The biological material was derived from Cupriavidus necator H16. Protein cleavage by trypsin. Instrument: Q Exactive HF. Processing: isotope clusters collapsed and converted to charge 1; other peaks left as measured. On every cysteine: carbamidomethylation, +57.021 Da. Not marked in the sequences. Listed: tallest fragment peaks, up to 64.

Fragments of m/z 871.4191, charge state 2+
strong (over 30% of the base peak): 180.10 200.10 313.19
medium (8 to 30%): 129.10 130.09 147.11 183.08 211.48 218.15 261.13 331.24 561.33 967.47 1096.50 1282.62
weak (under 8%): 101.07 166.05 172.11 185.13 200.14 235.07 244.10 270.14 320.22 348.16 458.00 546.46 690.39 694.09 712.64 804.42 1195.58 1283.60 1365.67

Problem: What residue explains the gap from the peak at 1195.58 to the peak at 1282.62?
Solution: A residue mass of 87.03, that of serine (S), matches the observed gap of 87.04.

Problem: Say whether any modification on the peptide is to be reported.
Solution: Yes, the peptide has oxidation on M4.

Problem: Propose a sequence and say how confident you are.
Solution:
1. AQLM[+15.9949]SVEYDQTELAK, probability 99%

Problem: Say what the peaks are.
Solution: 200.10 -> b2, 313.19 -> b3, 183.08 -> b2-NH3, 1096.50 -> y9, 261.13 -> internal-LM[+15.9949], 1282.62 -> y11, 218.15 -> y2, 967.47 -> y8, 129.10 -> y1-H2O, 147.11 -> y1, 561.33 -> y5, 331.24 -> y3, 130.09 -> y1-NH3, 1195.58 -> y10, 235.07 -> internal-M[+15.9949]S, 804.42 -> y7, 101.07 -> imm(Q), 185.13 -> internal-LA, 348.16 -> internal-LM[+15.9949]S, 172.11 -> a2

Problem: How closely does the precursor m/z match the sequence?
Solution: Theoretical m/z = 871.4193, thus error = -0.2 ppm.

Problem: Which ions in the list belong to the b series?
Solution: b2 and b3.